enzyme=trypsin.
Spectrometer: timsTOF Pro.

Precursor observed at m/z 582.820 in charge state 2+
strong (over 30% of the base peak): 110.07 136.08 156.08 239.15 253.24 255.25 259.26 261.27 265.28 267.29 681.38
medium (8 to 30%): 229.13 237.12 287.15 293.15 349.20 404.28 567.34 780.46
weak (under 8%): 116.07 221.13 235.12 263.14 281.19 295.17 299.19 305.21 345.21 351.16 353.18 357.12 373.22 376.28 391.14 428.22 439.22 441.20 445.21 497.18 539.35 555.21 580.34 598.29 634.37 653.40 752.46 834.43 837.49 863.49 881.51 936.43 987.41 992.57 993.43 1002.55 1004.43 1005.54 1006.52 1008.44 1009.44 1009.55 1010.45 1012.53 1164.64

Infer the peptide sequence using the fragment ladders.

The precursor, m/z 582.820 with charge state 2+, has neutral mass 1163.625 Da.

b ions in order from the N-terminus, measured from a proton (1.007):
b1 404.28: +403.27 = V with the terminal +304.21
b2 567.34: +163.06 = Y
b3 681.38: +114.04 = N
b4 780.46: +99.08 = V
b5 881.51: +101.05 = T
b6 1009.55: +128.04 = Q
From the final b ion to the full peptide (MH+, water subtracted): 137.07 = H

For the matched peptide, (tmtpro)-VYNVTQH, the calculated mass is 1163.626 Da.

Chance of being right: 95%
Peak annotations: 110.07 is Imm-H, 136.08 is Imm-Y, 156.08 is y1, 305.21 is whole tag, 376.28 is a1, 404.28 is b1, 539.35 is a2, 567.34 is b2, 598.29 is y5, 653.40 is a3, 681.38 is b3, 752.46 is a4, 780.46 is b4, 863.49 is b5-H2O, 881.51 is b5, 1009.55 is b6, 1164.64 is prec